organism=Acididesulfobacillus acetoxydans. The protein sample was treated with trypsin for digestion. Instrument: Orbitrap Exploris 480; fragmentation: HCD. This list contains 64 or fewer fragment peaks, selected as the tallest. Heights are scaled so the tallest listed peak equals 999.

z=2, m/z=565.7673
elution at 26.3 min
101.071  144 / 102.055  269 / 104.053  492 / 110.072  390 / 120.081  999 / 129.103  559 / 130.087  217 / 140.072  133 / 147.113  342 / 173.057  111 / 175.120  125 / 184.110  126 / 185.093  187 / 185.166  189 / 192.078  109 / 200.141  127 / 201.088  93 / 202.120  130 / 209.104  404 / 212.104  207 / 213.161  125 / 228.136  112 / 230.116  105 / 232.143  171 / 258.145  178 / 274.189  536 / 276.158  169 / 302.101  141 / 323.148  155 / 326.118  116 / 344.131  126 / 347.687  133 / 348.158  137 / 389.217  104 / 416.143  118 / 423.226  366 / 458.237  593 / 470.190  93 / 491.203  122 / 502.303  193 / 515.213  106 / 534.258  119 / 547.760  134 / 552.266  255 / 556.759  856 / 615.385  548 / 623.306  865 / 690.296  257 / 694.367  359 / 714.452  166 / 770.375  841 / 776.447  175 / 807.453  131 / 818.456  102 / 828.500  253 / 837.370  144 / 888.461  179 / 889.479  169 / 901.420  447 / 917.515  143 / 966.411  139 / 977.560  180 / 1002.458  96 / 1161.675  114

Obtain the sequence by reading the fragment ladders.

Neutral precursor mass: 1129.520 Da, from m/z 565.7673 at charge 2+.

y series (read from the C-terminus; start 19.018, water plus a proton):
y1 147.113: +128.095 = K
y2 276.158: +129.045 = E
y3 423.226: +147.068 = F
y4 552.266: +129.040 = E
y5 623.306: +71.040 = A
y6 770.375: +147.069 = F
y7 901.420: +131.045 = M
y8 1002.458: +101.038 = T
The whole peptide (MH+) lies 128.07 above the last y ion, matching Q

The spectrum matches QTMFAEFEK, whose calculated mass is 1129.511 Da.

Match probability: 99%
Identified fragments: [(101.071, "a1"), (102.055, "immonium E"), (104.053, "immonium M"), (120.081, "immonium F"), (129.103, "y1-H2O"), (130.087, "y1-NH3"), (147.113, "y1"), (201.088, "int. AE"), (202.120, "a2"), (212.104, "b2-H2O"), (230.116, "b2"), (258.145, "y2-H2O"), (276.158, "y2"), (344.131, "b3-NH3"), (348.158, "int. FAE"), (423.226, "y3"), (491.203, "b4-NH3"), (534.258, "y4-H2O"), (552.266, "y4"), (556.759, "parent-H2O++"), (623.306, "y5"), (690.296, "b6-H2O"), (770.375, "y6"), (837.370, "b7-H2O"), (901.420, "y7"), (966.411, "b8-H2O"), (1002.458, "y8")]
Probable second peptide in the scan: DGENVLLDVR, charge 2, m/z 565.30; its peaks: b2 173.057, y1 175.120, y2 274.189, b3 302.101, y3 389.217, b4 416.143, y4 502.303, b5 515.213, y5 615.385, y6 714.452, y7 828.500